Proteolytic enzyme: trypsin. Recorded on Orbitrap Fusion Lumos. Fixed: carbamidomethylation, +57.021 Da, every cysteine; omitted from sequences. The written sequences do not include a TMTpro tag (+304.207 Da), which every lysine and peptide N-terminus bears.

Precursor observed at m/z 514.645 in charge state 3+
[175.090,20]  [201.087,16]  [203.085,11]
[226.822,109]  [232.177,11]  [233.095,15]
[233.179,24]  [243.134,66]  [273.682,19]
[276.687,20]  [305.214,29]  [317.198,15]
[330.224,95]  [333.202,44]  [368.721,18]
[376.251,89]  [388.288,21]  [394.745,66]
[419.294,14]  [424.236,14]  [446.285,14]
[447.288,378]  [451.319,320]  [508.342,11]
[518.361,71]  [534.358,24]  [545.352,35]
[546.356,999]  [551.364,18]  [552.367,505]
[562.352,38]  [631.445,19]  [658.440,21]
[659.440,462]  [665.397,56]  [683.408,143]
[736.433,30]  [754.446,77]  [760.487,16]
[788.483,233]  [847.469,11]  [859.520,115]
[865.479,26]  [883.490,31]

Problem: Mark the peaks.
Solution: 175.090: internal AM-CO | 201.087: internal EA | 203.085: internal AM | 233.095: internal MT | 243.134: internal IE | 276.687: y2^2+ | 305.214: cleaved tag | 333.202: y3-H2O^2+ | 368.721: y4-H2O^2+ | 376.251: b1 | 419.294: a2 | 447.288: b2 | 451.319: y1 | 518.361: a3 | 534.358: y2-H2O | 546.356: b3 | 552.367: y2 | 631.445: a4 | 659.440: b4 | 665.397: y3-H2O | 683.408: y3 | 736.433: y4-H2O | 754.446: y4 | 760.487: a5 | 788.483: b5 | 859.520: b6 | 865.479: y5-H2O | 883.490: y5

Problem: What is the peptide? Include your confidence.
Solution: AAVIEAMTK
Chance of being right: 99%

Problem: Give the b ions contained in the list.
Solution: b1, b2, b3, b4, b5 and b6.